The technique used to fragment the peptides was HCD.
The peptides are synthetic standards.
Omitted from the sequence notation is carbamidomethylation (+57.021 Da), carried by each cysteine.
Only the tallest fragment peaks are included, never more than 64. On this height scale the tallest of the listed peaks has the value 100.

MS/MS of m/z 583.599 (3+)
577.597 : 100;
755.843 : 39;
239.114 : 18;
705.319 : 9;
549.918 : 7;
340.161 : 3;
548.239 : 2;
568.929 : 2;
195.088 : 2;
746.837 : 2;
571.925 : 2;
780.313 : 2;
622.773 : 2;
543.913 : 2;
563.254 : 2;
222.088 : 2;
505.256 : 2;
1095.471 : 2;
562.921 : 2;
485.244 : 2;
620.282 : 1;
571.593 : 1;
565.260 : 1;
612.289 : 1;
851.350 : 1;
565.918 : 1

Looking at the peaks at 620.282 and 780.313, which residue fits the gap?
The observed gap, 160.031, agrees with the residue mass of cysteine (C) with carbamidomethylation, 160.031.

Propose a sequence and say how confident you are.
{"THTGEKPFACDICGR": "high, 99%"}

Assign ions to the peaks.
ion	m/z
y4	505.256
y5	620.282
y6	780.313
y7	851.350
y9	1095.471
y9++	548.239
y10++	612.289
y12++	705.319
y13++	755.843
y14+++	549.918
b2	239.114
b3	340.161
b9++	485.244
b10++	565.260
b11++	622.773
y13-H2O++	746.837
precursor-H2O+++	577.597